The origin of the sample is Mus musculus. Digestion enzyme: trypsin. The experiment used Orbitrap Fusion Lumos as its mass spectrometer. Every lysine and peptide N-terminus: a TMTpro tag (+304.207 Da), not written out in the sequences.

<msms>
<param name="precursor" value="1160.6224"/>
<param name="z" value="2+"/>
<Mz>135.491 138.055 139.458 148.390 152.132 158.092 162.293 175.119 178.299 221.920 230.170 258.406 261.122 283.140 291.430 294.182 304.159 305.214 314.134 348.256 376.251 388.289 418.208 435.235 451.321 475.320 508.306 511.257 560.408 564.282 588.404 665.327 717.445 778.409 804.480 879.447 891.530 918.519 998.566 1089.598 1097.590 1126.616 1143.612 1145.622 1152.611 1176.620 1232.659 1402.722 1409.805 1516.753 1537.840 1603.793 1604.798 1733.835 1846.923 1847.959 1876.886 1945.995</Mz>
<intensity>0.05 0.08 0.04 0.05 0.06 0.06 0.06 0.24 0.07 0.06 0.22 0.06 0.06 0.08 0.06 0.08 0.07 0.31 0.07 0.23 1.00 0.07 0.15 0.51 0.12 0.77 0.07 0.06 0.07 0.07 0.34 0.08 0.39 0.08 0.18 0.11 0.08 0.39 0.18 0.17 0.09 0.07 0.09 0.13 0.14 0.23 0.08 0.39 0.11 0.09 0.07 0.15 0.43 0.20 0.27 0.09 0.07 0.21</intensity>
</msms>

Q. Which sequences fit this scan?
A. AVLESNPESPITITEPYR, probability 99%

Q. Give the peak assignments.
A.
m/z 376.251: b1
m/z 475.320: b2
m/z 435.235: y3
m/z 717.445: b4
m/z 918.519: b6
m/z 1402.722: y12
m/z 588.404: b3
m/z 305.214: tag ion
m/z 175.119: y1
m/z 1176.620: y10
m/z 348.256: a1
m/z 804.480: b5
m/z 1089.598: y9
m/z 1603.793: y14
m/z 418.208: y3-NH3
m/z 879.447: y7
m/z 1516.753: y13
m/z 665.327: y5
m/z 778.409: y6
m/z 564.282: y4
m/z 560.408: a3
m/z 314.134: int(PES)
m/z 1126.616: b8-H2O
m/z 261.122: int(PY)
m/z 158.092: y1-NH3

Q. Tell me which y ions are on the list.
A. y1, y3, y4, y5, y6, y7, y9, y10, y12, y13 and y14.

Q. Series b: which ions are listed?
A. b1, b2, b3, b4, b5 and b6.

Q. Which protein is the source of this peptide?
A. Gem-associated protein 5 (Gemin5, Q8BX17), residues 616 to 633.